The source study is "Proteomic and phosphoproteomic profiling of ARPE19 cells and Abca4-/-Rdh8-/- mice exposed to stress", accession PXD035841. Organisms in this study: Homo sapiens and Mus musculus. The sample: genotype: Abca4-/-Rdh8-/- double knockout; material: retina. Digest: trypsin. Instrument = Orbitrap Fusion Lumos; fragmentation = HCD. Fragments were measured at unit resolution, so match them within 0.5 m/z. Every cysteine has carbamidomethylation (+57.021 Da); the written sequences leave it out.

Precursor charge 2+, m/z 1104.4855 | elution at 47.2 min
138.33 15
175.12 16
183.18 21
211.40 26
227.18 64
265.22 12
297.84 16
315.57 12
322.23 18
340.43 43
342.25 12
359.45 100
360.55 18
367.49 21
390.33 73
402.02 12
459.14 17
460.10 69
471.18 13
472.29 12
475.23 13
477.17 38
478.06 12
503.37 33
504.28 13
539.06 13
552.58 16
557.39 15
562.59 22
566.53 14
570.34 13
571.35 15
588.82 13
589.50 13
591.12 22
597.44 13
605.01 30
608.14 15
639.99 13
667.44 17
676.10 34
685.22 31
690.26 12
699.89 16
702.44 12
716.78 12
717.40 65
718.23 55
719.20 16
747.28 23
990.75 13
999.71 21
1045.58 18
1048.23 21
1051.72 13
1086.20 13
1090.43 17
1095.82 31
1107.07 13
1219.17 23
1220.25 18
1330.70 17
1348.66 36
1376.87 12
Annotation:
359.45 y3
460.10 y4
717.40 y6
340.43 b3
1348.66 y11
503.37 b4
1095.82 precursor-H2O 2+
211.40 b2
183.18 a2
999.71 y17 2+
1048.23 y18 2+
322.23 b3-H2O
360.55 y3 isotope
1090.43 y9
1330.70 y11-H2O
175.12 y1
571.35 y5-H2O
589.50 y5
504.28 b4 isotope
475.23 a4
342.25 y3-NH3
1376.87 b12
Best match: LPEYSQAAEEEEDQETPSR (0.99)
Calculated mass: 2206.9502 Da; Mass error: +2.8 ppm; Protein's organism: Mus musculus